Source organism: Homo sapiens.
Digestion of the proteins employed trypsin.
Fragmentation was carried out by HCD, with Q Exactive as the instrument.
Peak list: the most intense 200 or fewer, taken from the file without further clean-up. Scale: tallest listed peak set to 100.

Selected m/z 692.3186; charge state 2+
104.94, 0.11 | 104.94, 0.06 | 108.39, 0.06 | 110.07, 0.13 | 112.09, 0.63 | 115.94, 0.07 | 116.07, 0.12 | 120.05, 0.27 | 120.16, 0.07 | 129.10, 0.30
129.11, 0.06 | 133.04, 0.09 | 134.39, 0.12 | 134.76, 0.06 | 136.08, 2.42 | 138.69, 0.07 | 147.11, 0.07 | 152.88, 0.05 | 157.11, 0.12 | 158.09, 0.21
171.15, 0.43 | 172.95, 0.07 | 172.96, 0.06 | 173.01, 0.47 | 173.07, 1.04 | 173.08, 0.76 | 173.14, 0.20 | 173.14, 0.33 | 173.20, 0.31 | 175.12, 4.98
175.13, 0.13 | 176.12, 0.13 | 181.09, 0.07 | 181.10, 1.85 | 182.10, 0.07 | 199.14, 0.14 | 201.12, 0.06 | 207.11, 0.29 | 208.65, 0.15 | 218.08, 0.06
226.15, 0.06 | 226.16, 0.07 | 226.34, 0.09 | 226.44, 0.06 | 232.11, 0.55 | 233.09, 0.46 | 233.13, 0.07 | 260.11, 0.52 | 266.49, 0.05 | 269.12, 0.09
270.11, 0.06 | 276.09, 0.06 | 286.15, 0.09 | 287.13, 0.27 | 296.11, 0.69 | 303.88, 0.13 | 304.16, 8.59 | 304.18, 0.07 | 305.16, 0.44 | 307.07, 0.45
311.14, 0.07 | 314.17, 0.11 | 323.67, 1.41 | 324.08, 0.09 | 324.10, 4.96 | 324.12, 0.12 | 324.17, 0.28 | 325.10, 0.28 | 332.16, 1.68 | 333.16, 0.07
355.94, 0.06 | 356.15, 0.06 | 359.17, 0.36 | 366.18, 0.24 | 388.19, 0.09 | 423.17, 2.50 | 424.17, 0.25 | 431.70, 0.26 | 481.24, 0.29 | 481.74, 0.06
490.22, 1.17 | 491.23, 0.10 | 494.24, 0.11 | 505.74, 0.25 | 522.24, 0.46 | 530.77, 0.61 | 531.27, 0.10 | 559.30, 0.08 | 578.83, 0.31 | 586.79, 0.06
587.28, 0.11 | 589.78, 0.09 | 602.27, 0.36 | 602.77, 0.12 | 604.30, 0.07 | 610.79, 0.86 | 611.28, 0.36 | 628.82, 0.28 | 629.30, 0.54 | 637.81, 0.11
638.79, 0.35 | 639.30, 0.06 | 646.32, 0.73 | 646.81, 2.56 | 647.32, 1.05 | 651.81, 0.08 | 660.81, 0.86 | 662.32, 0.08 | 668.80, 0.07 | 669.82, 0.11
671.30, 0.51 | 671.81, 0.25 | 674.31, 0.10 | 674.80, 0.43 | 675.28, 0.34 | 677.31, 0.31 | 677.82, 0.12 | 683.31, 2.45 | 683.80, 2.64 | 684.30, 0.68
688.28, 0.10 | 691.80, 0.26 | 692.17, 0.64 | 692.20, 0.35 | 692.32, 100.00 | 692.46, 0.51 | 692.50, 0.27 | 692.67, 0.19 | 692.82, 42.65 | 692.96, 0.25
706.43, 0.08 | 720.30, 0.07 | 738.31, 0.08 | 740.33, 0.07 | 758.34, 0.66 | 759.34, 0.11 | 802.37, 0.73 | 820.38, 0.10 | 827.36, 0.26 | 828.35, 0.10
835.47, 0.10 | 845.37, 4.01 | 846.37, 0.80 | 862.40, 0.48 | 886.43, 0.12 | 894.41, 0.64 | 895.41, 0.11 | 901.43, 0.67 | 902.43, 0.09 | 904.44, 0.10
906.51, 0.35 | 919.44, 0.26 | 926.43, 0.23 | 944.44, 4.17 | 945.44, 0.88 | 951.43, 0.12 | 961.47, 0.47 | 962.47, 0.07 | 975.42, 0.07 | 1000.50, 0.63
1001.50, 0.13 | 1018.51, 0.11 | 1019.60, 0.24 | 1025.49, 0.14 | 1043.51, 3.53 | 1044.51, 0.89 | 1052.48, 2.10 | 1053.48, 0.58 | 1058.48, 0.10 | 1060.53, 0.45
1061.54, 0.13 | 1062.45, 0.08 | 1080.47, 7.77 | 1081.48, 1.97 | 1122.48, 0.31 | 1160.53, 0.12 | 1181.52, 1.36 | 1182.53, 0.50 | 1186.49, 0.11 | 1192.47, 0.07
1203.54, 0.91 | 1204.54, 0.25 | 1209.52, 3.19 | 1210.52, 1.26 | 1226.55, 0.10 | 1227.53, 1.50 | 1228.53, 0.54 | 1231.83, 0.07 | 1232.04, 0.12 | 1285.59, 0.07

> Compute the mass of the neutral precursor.
1382.623 Da, i.e. (m/z − 1.00728) × 2.

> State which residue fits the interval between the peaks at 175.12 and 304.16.
The distance between the peaks is 129.04, which fits the residue mass of glutamate (E), 129.04.

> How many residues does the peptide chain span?
Its length is 11 residues.

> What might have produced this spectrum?
YC[Carbamidomethyl]VVSERGEER
Confidence in the match: confident

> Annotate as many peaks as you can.
112.09 imm R-NH3; 129.11 imm R; 133.04 imm C(cam); 136.08 imm Y; 157.11 y1-H2O; 158.09 y1-NH3; 171.15 VV-CO internal; 175.12 y1; 176.12 y1 M+1; 199.14 VV internal; 232.11 C[Carbamidomethyl]V-CO internal; 260.11 C[Carbamidomethyl]V internal; 286.15 y2-H2O; 287.13 y2-NH3; 296.11 a2; 304.16 y2; 305.16 y2 M+1; 323.67 y5^2; 324.10 b2; 325.10 b2 M+1; 359.17 C[Carbamidomethyl]VV internal; 388.19 y6^2; 423.17 b3; 424.17 b3 M+1; 431.70 y7^2; 481.24 y8^2; 481.74 y8^2 M+1; 490.22 y4; 491.23 y4 M+1; 494.24 a4; 522.24 b4; 530.77 y9^2; 531.27 y9^2 M+1; 602.27 y10-NH3^2; 602.77 y10-NH3^2 M+1; 610.79 y10^2; 611.28 y10^2 M+1; 629.30 y5-NH3; 646.32 y5; 683.31 p-H2O^2; 683.80 p-NH3^2; 684.30 p-NH3^2 M+1; 692.32 p^2; 720.30 b6-H2O; 738.31 b6; 758.34 y6-NH3; 759.34 y6-NH3 M+1; 845.37 y7-NH3; 846.37 y7-NH3 M+1; 862.40 y7; 894.41 b7; 944.44 y8-NH3; 945.44 y8-NH3 M+1; 951.43 b8; 961.47 y8; 962.47 y8 M+1; 1043.51 y9-NH3; 1044.51 y9-NH3 M+1; 1052.48 a9; 1053.48 a9 M+1; 1060.53 y9; 1061.54 y9 M+1; 1080.47 b9; 1081.48 b9 M+1; 1181.52 a10; 1182.53 a10 M+1; 1203.54 y10-NH3; 1204.54 y10-NH3 M+1; 1209.52 b10; 1210.52 b10 M+1

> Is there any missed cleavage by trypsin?
1: after R7.

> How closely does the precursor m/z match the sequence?
The expected m/z is 692.3197, making the error -1.6 ppm.